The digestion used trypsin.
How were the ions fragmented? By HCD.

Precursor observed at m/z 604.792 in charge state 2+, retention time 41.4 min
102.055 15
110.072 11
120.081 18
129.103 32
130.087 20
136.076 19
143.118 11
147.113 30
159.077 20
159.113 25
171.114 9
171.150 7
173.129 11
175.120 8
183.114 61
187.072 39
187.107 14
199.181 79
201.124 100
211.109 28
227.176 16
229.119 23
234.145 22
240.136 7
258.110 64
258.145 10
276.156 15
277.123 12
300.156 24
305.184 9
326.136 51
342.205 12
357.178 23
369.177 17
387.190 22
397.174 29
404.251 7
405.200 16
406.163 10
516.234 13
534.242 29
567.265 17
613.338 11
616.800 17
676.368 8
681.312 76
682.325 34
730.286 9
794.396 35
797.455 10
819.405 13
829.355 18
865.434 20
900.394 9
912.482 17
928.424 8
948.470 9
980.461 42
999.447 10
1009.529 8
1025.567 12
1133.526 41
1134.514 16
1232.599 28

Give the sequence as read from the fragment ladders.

In neutral form, the 2+ precursor at m/z 604.792 has a mass of 1207.569 Da.

y series, C-terminal end first, starting from the mass of water plus a proton (19.018):
y1 147.113: +128.095 = K
y2 276.156: +129.043 = E
y3 405.200: +129.044 = E
y4 534.242: +129.042 = E
y5 681.312: +147.070 = F
y6 794.396: +113.084 = L/I
y7 865.434: +71.038 = A
y8 980.461: +115.027 = D
Last y ion to MH+: 228.12 = possibly D + L/I, or E + V

Combined: [gap 228.12]DALFEEEK. These steps give only the mass of each gap. L stands for leucine or isoleucine, which have the same mass.

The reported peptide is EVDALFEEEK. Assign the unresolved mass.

EV weighs 228.111, for the gap of 228.12.
The whole peptide comes to 1207.561 Da, against 1207.569 measured.

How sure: near certain, 99%
Peak assignments:
201.124 → a2
681.312 → y5
326.136 → b3-H2O
980.461 → y8
187.072 → DA internal
794.396 → y6
129.103 → y1-H2O
147.113 → y1
534.242 → y4
397.174 → b4-H2O
211.109 → b2-H2O
300.156 → DAL internal
229.119 → b2
387.190 → y3-H2O
130.087 → y1-NH3
865.434 → y7
159.077 → DA-CO internal
120.081 → F immonium
405.200 → y3
276.156 → y2
102.055 → a1
516.234 → y4-H2O
258.145 → y2-H2O
406.163 → FEE internal